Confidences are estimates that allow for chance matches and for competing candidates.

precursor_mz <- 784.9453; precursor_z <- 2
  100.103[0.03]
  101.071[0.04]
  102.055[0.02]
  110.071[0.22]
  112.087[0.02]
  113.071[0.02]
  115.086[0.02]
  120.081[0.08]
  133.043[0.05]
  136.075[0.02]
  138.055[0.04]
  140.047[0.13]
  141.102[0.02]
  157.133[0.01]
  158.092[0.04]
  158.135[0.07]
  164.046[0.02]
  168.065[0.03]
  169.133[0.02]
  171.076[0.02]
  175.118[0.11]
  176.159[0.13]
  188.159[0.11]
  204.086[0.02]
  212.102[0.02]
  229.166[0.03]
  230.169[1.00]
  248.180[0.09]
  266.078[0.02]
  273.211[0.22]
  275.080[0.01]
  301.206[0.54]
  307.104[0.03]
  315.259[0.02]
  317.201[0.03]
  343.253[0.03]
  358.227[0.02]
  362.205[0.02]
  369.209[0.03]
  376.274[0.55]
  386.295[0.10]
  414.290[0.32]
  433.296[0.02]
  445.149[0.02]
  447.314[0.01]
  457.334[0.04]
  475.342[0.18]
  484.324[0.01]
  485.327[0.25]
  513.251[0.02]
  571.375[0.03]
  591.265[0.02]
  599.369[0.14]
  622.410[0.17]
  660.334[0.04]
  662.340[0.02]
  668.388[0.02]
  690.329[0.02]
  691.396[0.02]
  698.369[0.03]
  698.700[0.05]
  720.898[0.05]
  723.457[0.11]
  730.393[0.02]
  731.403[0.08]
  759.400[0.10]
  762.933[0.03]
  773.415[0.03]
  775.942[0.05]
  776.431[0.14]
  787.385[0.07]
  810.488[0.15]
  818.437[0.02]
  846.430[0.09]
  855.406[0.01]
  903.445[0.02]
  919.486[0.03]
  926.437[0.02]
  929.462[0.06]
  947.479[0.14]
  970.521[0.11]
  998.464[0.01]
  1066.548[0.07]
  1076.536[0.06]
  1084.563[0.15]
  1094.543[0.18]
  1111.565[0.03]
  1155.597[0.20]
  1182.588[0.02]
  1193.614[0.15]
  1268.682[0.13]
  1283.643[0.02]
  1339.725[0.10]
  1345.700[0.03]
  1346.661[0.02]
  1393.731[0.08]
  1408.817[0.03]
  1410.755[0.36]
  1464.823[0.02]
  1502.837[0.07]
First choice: [TMT6plex]-ALANC[Carbamidomethyl]STFVK[TMT6plex], 99%
Mods: a TMT 6/10/11-plex tag on the N-terminus, carbamidomethylation on C5 and a TMT 6/10/11-plex tag on K10 | Mass error: -2.4 ppm | Bonds covered: 9 of 9 | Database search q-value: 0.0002 | Protein match: AAA+ ATPase domain-containing protein (NEMVEDRAFT_v1g244806, A7SF03) | Taxon: Nematostella vectensis | Measured neutral mass: 1567.876 Da
Fragment ions:
ion	m/z
imm F	120.08
imm C(cam)	133.04
tag ion	230.17
a1	273.21
internal NC[Carbamidomethyl]	275.08
b1	301.21
y1	376.27
a2	386.30
b2	414.29
a3	457.33
y2	475.34
b3	485.33
a4	571.38
b4	599.37
y3	622.41
y4	723.46
a5	731.40
b5	759.40
precursor-18^2	775.94
precursor-17^2	776.43
y5	810.49
a6	818.44
b6	846.43
a7	919.49
b7-18	929.46
b7	947.48
y6	970.52
y7-18	1066.55
b8-18	1076.54
y7	1084.56
b8	1094.54
y8	1155.60
b9	1193.61
y9	1268.68

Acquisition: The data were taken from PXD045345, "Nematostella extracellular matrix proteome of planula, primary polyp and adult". Species sampled: Nematostella vectensis. Digestion protease: trypsin. Instrument of acquisition: Q Exactive.